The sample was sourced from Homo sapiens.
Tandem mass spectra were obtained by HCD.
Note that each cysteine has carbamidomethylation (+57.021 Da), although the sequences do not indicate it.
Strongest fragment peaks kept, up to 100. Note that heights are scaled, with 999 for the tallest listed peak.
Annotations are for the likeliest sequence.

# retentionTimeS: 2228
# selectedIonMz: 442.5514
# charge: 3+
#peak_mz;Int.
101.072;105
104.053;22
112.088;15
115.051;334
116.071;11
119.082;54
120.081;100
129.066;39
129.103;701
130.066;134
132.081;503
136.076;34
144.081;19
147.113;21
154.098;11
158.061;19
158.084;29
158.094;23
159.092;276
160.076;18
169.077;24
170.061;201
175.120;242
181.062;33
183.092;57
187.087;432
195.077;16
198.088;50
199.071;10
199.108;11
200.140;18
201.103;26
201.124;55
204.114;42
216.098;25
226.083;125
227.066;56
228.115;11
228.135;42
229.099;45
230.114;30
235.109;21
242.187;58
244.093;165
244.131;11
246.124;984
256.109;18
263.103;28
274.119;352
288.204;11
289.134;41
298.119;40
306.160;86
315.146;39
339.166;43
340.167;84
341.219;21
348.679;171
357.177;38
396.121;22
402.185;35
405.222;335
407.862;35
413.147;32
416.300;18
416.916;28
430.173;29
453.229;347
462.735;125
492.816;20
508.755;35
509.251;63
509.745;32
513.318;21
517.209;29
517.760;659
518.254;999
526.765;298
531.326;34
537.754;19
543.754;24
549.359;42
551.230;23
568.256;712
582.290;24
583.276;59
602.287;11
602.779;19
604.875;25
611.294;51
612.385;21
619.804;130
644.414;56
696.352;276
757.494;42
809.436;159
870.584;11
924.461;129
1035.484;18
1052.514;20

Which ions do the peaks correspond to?
101.072 immonium Q, 104.053 immonium M, 112.088 immonium R-NH3, 120.081 immonium F, 158.094 y1-NH3, 159.092 immonium W, 175.120 y1, 216.098 internal-QD-CO, 235.109 internal-DF-CO, 242.187 internal-LK, 244.093 internal-QD, 244.131 internal-KD, 246.124 a2, 256.109 b2-H2O, 263.103 internal-DF, 274.119 b2, 289.134 y2-NH3, 306.160 y2, 315.146 internal-WQ, 340.167 y5-NH3++, 348.679 y5++, 357.177 internal-QDL, 405.222 y6++, 430.173 internal-WQD, 453.229 y3, 462.735 y7++, 517.209 b4, 517.760 y8-H2O++, 518.254 y8-NH3++, 526.765 y8++, 551.230 y4-NH3, 568.256 y4, 611.294 y9-NH3++, 619.804 y9++, 696.352 y5, 809.436 y6, 924.461 y7, 1052.514 y8

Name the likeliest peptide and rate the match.
SWQDLKDFMR, very strong

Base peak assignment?
m/z 518.254 is labelled y8-NH3++, which refers to the last 8 residues (QDLKDFMR), charge 2+ after loss of ammonia.

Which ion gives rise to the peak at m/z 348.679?
m/z 348.679 is y5++: the last 5 residues (KDFMR), charge 2+.